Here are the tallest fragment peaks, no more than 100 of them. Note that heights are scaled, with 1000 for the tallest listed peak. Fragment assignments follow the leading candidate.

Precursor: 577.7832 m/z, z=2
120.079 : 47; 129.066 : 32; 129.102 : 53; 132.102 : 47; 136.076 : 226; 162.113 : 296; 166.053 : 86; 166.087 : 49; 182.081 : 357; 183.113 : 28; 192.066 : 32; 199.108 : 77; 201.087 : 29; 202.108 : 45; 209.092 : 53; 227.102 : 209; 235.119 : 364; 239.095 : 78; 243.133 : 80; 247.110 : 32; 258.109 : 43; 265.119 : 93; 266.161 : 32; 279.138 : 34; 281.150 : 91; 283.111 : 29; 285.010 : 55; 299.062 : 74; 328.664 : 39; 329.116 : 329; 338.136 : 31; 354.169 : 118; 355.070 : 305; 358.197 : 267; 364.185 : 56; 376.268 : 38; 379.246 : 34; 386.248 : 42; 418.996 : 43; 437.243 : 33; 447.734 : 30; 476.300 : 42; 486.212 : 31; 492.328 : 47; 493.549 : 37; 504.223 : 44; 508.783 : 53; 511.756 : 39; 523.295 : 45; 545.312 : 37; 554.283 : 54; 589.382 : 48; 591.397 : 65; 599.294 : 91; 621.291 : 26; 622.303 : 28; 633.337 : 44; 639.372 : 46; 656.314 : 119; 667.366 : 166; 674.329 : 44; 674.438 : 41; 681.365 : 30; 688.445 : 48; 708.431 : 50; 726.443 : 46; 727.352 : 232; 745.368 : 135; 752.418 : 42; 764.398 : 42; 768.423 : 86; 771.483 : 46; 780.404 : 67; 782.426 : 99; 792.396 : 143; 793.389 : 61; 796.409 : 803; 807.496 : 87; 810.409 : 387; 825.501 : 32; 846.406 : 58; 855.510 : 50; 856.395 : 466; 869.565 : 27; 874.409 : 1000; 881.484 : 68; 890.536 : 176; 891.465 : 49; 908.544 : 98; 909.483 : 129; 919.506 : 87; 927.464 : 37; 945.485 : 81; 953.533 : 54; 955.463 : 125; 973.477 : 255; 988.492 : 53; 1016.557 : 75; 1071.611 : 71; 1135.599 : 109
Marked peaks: {"y1 +Y": 182.081, "y2 +V": 281.150, "b2 +EA": 201.087, "b4 +M(ox)R": 504.223, "b6 +IG": 674.329, "b7 +A": 745.368, "b8 +E": 874.409, "b9 +V": 973.477, "b4-H2O": 486.212, "b5-H2O": 599.294, "b6-H2O": 656.314, "b6-H2O^2": 328.664, "b7-CH4SO": 681.365, "b7-H2O": 727.352, "b7-H2O^2": 364.185, "b8-CH4SO": 810.409, "b8-H2O": 856.395, "b9-CH4SO": 909.483, "b9-H2O": 955.463, "a9": 945.485, "GAE internal": 258.109, "imm(Y)": 136.076}
Top candidate: EAM(ox)RIGAEVY - high
PTMs: oxidation on M3
Monoisotopic mass: 1153.5438 Da
Precursor mass error: +7.0 ppm
Matched intensity: 38%
Measured neutral mass: 1153.552 Da
Residues whose order the peaks leave open: E1-A2, M3-R4, I5-G6

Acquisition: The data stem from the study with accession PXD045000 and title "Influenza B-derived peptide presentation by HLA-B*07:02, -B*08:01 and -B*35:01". The analysed material came from Homo sapiens. Experimental condition: strain: C1R.B*35:01; material: B-lymphoblastoid cells; genotype: transfected with HLA-B*35:01; treatment: uninfected; extract: HLA class I peptides immunopurified with W6/32 antibody; fraction: pool 9. Enzyme: none (no digestion step). The instrument used was Q Exactive.